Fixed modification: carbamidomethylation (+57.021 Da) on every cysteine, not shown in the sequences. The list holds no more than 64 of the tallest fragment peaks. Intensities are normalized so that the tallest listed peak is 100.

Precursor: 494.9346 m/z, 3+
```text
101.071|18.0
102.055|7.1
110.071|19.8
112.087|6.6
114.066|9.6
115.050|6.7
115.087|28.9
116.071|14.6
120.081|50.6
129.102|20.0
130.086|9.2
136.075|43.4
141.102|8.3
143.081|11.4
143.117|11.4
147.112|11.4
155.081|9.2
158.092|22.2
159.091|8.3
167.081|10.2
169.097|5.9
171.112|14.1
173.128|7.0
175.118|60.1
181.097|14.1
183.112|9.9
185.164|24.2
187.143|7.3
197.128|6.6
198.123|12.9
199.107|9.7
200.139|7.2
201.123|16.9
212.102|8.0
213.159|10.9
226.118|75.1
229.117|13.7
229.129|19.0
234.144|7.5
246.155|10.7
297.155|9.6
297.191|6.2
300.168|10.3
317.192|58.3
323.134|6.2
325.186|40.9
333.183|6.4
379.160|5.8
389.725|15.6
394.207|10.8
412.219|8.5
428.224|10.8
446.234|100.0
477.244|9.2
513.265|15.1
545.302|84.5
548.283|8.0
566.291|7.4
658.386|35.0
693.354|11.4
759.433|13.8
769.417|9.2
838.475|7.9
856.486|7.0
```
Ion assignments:
  446.234 y(4)
  545.302 y(5)
  175.118 y(1)
  317.192 y(3)
  325.186 int PQV
  658.386 y(6)
  158.092 y(1)-NH3
  229.129 y(2)-NH3
  101.071 immonium Q
  513.265 int PQVST
  759.433 y(7)
  428.224 y(4)-H2O
  246.155 y(2)
  300.168 y(3)-NH3
  412.219 int PQVS
  212.102 b(2)
  838.475 y(8)-H2O
  102.055 immonium E
  856.486 y(8)
  115.050 b(1)
  112.087 immonium R-NH3
  323.134 b(3)-NH3
Rank 1: [+43.0058]-APQVSTPTLVEAAR
ID confidence: likely
Close rivals: none in contention

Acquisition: Organism of origin: Rattus norvegicus. Experimental condition: method: nanoLC-MS/MS, data-dependent acquisition, label-free. Proteolysis was carried out with trypsin.